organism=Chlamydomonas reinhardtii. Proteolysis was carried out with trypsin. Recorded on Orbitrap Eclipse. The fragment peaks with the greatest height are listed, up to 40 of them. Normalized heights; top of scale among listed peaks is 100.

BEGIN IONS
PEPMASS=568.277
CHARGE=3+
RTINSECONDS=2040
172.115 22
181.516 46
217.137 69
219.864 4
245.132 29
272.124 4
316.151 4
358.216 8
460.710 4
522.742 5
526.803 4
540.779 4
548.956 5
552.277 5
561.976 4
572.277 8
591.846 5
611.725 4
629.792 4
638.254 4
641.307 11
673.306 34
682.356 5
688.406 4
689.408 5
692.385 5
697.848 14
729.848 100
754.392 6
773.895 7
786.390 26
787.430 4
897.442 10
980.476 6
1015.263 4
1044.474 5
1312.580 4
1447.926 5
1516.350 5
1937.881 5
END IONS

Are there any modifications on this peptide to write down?
Yes. Modification(s): oxidation on M7.

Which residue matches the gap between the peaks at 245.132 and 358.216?
A difference of 113.084 is observed; it matches leucine or isoleucine (L/I), residue mass 113.084.

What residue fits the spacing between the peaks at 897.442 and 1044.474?
The match is methionine (M) with oxidation: gap 147.032, residue mass 147.035.

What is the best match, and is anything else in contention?
MLLSDVM[+15.9949]HENEQLK
Posterior probability: 99%

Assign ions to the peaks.
217.137 is a2, 245.132 is b2, 316.151 is int LSD, 358.216 is b3, 522.742 is y8 2+, 572.277 is y9 2+, 629.792 is y10 2+, 641.307 is y11-CH4SO 2+, 673.306 is y11 2+, 697.848 is y12-CH4SO 2+, 729.848 is y12 2+, 754.392 is y13-CH4SO 2+, 786.390 is y13 2+, 897.442 is y7, 980.476 is y8-CH4SO, 1044.474 is y8

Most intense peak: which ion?
mz=729.848; ion=y12 2+; description=the last 12 residues (LSDVMHENEQLK), charge 2+

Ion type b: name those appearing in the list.
b2 and b3.

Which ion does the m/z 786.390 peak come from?
The signal at m/z 786.390 corresponds to y13 2+, namely the last 13 residues (LLSDVMHENEQLK), charge 2+.